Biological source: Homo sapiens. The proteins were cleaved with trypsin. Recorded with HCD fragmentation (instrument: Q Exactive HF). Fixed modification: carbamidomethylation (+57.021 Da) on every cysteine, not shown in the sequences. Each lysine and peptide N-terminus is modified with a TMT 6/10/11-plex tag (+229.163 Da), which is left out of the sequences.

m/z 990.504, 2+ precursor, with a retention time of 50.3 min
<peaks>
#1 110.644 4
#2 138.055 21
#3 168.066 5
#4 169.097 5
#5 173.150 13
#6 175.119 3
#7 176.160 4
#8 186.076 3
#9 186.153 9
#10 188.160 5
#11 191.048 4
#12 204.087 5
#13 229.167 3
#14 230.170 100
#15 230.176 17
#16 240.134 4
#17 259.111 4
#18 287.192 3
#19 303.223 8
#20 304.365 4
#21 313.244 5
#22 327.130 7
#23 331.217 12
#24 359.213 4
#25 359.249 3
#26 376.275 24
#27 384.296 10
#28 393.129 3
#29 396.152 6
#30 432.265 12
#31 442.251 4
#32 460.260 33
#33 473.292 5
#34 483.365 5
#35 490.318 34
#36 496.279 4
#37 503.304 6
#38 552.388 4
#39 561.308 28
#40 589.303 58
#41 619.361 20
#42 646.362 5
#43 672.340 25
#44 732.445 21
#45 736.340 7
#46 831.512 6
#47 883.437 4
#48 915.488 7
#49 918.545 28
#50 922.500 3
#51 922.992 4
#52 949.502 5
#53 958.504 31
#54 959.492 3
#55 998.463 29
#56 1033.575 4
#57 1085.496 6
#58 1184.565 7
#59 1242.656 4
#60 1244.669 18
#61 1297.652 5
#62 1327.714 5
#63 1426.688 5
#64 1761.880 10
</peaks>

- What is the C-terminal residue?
  K, that is, lysine.

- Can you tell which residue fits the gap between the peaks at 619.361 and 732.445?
  The distance between the peaks is 113.084, which fits the residue mass of leucine or isoleucine (L/I), 113.084.

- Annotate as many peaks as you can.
  whole tag (230.170), a1 (303.223), internal PND (327.130), b1 (331.217), y1-NH3 (359.249), y1 (376.275), a2 (432.265), b2-H2O (442.251), b2 (460.260), y2-NH3 (473.292), y2 (490.318), a3 (561.308), b3 (589.303), y3 (619.361), b4-CH4SO (672.340), y4 (732.445), b4 (736.340), y5 (831.512), b6-CH4SO (883.437), y6 (918.545), precursor-CH4SO++ (958.504), b7-CH4SO (998.463), y7 (1033.575), b8-CH4SO (1085.496), b9-CH4SO (1184.565), y9 (1244.669), b10-CH4SO (1297.652), y10-CH4SO (1327.714), b11-CH4SO (1426.688)

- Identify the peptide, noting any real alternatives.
  TEEM(ox)PNDSVLENK
Chance of being right: 99%